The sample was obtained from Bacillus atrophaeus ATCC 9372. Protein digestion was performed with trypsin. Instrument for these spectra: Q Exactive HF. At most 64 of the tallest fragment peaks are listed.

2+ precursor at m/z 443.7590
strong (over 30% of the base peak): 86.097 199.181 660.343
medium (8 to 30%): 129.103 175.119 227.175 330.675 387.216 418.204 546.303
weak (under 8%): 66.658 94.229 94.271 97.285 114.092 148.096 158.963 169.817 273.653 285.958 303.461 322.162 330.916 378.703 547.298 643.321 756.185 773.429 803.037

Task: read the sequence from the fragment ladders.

Precursor at m/z 443.7590 and 2+, hence neutral mass 885.503 Da.

In the y series, reading runs from the C-terminus and begins at water plus a proton (19.018):
y1 175.119: +156.101 = R
y3 418.204: +243.085 = a gap, perhaps D + Q, or E + N, or G + W
y4 546.303: +128.099 = K
y5 660.343: +114.040 = N
y6 773.429: +113.086 = L/I
Going from the last y ion to the whole peptide (MH+): 113.08 = L/I

Result: LLNK[243.085 Da]R, incomplete where a mass is shown. Any L could be I.

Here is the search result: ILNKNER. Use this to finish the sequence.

243.085 = NE (calculated 243.086)
Peptide mass: 885.503 Da (calculated).

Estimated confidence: 99%
Interpreted peaks: 86.10 -> Imm-L/I, 175.12 -> y1, 199.18 -> a2, 227.18 -> b2, 273.65 -> y4^2, 322.16 -> y5-NH3^2, 330.68 -> y5^2, 378.70 -> y6-NH3^2, 387.22 -> y6^2, 418.20 -> y3, 546.30 -> y4, 643.32 -> y5-NH3, 660.34 -> y5, 773.43 -> y6